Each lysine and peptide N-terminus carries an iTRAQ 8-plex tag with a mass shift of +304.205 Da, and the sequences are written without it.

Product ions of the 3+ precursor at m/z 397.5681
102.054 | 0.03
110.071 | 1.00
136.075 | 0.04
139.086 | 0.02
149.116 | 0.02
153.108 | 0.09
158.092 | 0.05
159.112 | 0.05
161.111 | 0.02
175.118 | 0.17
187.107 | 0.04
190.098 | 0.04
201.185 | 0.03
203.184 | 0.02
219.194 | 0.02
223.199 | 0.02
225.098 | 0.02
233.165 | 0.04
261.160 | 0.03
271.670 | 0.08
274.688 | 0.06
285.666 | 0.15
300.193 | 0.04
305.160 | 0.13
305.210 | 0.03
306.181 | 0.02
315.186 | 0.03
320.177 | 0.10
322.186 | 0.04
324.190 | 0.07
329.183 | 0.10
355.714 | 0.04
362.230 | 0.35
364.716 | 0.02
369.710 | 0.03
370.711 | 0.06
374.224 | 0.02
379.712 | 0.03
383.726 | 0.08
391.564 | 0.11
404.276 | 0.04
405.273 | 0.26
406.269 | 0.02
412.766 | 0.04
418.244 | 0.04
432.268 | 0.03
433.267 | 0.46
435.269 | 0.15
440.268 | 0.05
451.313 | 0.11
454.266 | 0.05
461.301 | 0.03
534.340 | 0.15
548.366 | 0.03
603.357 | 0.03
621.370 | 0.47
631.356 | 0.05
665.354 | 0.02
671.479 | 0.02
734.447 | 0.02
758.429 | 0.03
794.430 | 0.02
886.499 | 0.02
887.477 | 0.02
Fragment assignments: [(110.071, "imm H"), (158.092, "y1-NH3"), (159.112, "SV-CO internal"), (175.118, "y1"), (187.107, "SV internal"), (225.098, "HS internal"), (233.165, "LF-CO internal"), (261.160, "LF internal"), (285.666, "b3++"), (305.160, "y2-NH3"), (305.210, "tag ion"), (320.177, "b4-H2O++"), (322.186, "y2"), (329.183, "b4++"), (362.230, "b1"), (369.710, "b5-H2O++"), (370.711, "y6-H2O++"), (379.712, "y6++"), (391.564, "prec-H2O+++"), (405.273, "a2"), (418.244, "y3-NH3"), (433.267, "b2"), (435.269, "y3"), (534.340, "y4"), (603.357, "y5-H2O"), (621.370, "y5"), (758.429, "y6")]
Matches:
1. GAHSVLFR, 99%
Formula: C47[13C]7H87N16[15N]O13
Calculated mass: 1189.6874 Da
Cleavages seen: 7 of 7
From protein: Large ribosomal subunit protein bL20c (rpl20, A0T0F6)
Protein positions: 26-33
Observed mass: 1189.682 Da
Order not fixed by the main ion series: none

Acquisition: Species sampled: Phaeodactylum tricornutum. Sample details: material: cells. Protease: trypsin. Acquisition was done on LTQ Orbitrap Velos.